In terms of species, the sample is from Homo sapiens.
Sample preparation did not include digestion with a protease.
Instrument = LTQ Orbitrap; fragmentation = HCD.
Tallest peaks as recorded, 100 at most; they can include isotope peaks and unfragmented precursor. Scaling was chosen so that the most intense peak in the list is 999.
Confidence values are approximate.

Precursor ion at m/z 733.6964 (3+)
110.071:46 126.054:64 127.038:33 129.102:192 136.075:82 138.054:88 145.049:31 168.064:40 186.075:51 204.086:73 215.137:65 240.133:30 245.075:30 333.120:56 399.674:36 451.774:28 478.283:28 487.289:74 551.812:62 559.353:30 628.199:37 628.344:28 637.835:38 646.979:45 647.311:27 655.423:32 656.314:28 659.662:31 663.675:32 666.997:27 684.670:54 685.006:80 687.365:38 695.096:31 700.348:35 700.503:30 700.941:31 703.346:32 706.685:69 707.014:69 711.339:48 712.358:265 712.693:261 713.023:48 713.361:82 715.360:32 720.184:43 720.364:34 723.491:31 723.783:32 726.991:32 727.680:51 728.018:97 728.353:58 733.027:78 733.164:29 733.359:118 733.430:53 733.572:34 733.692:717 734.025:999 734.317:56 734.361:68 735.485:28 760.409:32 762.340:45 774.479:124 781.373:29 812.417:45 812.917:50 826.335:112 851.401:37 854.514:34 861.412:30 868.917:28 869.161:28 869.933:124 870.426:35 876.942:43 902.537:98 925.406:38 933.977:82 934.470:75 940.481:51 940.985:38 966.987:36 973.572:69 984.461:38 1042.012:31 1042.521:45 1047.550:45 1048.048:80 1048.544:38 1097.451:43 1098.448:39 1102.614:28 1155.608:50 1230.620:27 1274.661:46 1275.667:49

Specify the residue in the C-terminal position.
T (threonine).

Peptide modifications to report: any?
Yes, the following: oxidation on M1.

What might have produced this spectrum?
M(+15.99)GQKDSYVGDEAQSKRGILT
Match confidence: 99%
Runners-up: none found

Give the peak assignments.
136.075 immonium Y | 215.137 y2-H2O | 333.120 b3 | 451.774 y8^2+ | 478.283 y9-H2O^2+ | 487.289 y9^2+ | 551.812 y10^2+ | 559.353 y5 | 637.835 y12^2+ | 687.365 y13^2+ | 712.358 parent-CH4SO^3+ | 712.693 parent-CH4SO^3+ isotope | 713.023 parent-CH4SO^3+ 2nd isotope | 713.361 parent-CH4SO^3+ 3rd isotope | 727.680 parent-H2O^3+ | 728.018 parent-NH3^3+ | 728.353 parent-NH3^3+ isotope | 733.692 parent^3+ | 734.025 parent^3+ isotope | 734.361 parent^3+ 2nd isotope | 762.340 b7-CH4SO | 774.479 y7 | 812.417 y15^2+ | 812.917 y15^2+ isotope | 826.335 b7 | 861.412 y16-NH3^2+ | 869.933 y16^2+ | 902.537 y8 | 925.406 b8 | 933.977 y17^2+ | 973.572 y9 | 1097.451 b10 | 1098.448 b10 isotope | 1102.614 y10 | 1274.661 y12 | 1275.667 y12 isotope

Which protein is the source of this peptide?
Actin, cytoplasmic 2 (ACTG1, P63261), residues 47 to 66; the same sequence is also encoded elsewhere (other genes: 5).

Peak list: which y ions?
y5, y7, y8, y9, y10, y12, y13, y15, y16 and y17.